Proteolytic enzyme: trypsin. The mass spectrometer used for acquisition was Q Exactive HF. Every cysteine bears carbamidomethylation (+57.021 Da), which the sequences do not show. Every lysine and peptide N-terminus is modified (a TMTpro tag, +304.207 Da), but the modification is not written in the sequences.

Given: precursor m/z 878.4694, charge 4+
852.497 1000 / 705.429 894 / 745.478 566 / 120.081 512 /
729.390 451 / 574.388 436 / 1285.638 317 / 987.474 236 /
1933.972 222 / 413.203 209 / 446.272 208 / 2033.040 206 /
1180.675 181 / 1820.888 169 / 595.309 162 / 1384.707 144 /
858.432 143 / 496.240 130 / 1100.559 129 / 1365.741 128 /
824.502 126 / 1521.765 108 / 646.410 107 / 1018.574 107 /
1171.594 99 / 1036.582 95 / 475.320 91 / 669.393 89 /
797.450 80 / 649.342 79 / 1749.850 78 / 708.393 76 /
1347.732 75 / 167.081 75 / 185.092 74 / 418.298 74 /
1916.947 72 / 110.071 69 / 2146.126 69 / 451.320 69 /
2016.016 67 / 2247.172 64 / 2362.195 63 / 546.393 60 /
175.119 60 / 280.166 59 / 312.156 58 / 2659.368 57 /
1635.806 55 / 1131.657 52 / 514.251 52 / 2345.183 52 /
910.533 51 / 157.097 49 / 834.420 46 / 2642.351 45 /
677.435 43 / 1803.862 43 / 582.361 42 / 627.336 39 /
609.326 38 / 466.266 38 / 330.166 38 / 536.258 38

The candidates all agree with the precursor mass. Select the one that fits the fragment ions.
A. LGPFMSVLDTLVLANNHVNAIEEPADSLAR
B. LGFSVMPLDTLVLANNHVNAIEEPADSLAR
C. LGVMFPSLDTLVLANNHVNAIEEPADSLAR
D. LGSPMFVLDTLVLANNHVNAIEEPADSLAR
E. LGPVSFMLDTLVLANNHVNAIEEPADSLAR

Choice C (LGVMFPSLDTLVLANNHVNAIEEPADSLAR). The b and y ion matches total 22 for A, 22 for B, 26 for C, 22 for D and 22 for E.

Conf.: high, 99%
Fragment assignments: {"imm H": 110.071, "imm F": 120.081, "int. GV": 157.097, "int. PS-H2O": 167.081, "y1": 175.119, "int. PS": 185.092, "int. LDT-H2O": 312.156, "int. LDT": 330.166, "int. PSLD": 413.203, "b1": 418.298, "y4": 446.272, "b2": 475.320, "int. PSLDT": 514.251, "a3": 546.393, "b3": 574.388, "int. PSLDTL": 627.336, "a4": 677.435, "b4": 705.429, "y7": 729.390, "a5": 824.502, "b5": 852.497, "y8": 858.432, "y9": 987.474, "b7-H2O": 1018.574, "b7": 1036.582, "y10": 1100.559, "b8-H2O": 1131.657, "y11": 1171.594, "y12": 1285.638, "b10-H2O": 1347.732, "b10": 1365.741, "y13": 1384.707, "y14": 1521.765, "y15": 1635.806, "y16": 1749.850, "y17-NH3": 1803.862, "y17": 1820.888, "y18-NH3": 1916.947, "y18": 1933.972, "y19-NH3": 2016.016, "y19": 2033.040, "y20": 2146.126, "y21": 2247.172, "y22-NH3": 2345.183, "y22": 2362.195, "y25-NH3": 2642.351, "y25": 2659.368}